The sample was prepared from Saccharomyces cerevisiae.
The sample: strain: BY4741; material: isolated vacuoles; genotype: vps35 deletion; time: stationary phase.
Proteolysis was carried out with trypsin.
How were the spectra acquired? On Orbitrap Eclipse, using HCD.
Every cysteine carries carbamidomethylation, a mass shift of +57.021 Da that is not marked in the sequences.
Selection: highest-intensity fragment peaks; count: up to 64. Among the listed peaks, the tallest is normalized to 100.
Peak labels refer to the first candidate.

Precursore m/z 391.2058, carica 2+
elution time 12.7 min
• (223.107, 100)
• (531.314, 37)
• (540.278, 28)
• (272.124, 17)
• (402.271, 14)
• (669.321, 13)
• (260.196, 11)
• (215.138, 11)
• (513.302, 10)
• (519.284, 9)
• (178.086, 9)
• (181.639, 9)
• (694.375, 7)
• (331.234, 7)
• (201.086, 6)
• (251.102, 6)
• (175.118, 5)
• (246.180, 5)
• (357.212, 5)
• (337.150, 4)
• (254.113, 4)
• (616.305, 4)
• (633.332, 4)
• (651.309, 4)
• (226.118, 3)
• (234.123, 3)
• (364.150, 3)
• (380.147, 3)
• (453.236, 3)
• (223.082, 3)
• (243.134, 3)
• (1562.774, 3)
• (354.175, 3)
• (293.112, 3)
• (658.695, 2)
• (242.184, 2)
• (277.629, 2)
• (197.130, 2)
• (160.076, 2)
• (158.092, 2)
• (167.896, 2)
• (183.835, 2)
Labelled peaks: int EA at 201.086; a2 at 223.107; y2-H2O at 242.184; b2 at 251.102; int EAA-H2O at 254.113; y2 at 260.196; int EAA at 272.124; int YE at 293.112; y3 at 331.234; int YEA at 364.150; b3 at 380.147; y4 at 402.271; y5-H2O at 513.302; y5 at 531.314; y6 at 694.375
Sequences that fit: {"SYEAALK": 0.99}
Modified residues: none
Theoretical neutral mass: 780.4018 Da
Mass error: -6.0 ppm
Bonds covered: 5 of 6
Protein: Nucleoporin NUP170 (NUP170, P38181)
Precursor neutral mass: 780.397 Da
Residues the ladder does not order: L6-K7